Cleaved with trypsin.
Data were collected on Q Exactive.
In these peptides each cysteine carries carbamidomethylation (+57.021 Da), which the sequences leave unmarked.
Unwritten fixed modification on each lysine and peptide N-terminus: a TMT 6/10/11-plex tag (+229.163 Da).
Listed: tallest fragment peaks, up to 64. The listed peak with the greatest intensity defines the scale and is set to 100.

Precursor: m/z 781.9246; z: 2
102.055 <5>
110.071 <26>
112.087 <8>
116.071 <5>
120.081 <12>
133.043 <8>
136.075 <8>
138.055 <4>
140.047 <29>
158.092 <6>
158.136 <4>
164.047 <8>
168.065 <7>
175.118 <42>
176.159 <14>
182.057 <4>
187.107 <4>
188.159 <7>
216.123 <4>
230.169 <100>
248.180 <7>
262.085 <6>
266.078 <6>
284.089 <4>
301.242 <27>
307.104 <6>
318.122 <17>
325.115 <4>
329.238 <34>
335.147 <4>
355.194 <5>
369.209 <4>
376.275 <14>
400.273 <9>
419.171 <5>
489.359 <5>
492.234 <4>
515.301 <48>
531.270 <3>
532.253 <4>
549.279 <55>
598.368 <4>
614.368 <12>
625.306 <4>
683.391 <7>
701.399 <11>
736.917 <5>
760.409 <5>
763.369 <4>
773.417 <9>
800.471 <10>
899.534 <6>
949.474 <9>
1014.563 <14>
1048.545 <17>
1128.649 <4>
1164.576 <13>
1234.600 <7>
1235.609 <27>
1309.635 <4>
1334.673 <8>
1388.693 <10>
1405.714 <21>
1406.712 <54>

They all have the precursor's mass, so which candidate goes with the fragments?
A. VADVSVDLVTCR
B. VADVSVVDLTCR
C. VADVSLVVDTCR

Which one? B, VADVSVVDLTCR. Looking at matched b and y ions, we get 12 for A, 15 for B and 10 for C.

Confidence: very strong
Ions assigned: 112.087 Imm-R-NH3; 133.043 Imm-C(cam); 158.092 y1-NH3; 175.118 y1; 187.107 int(VS); 230.169 intact tag; 262.085 int(TC); 301.242 a1; 318.122 y2-NH3; 329.238 b1; 335.147 y2; 400.273 b2; 419.171 y3-NH3; 515.301 b3; 531.270 y4-H2O; 532.253 y4-NH3; 549.279 y4; 614.368 b4; 683.391 b5-H2O; 701.399 b5; 763.369 y6; 800.471 b6; 899.534 b7; 949.474 y8; 1014.563 b8; 1048.545 y9; 1234.600 y11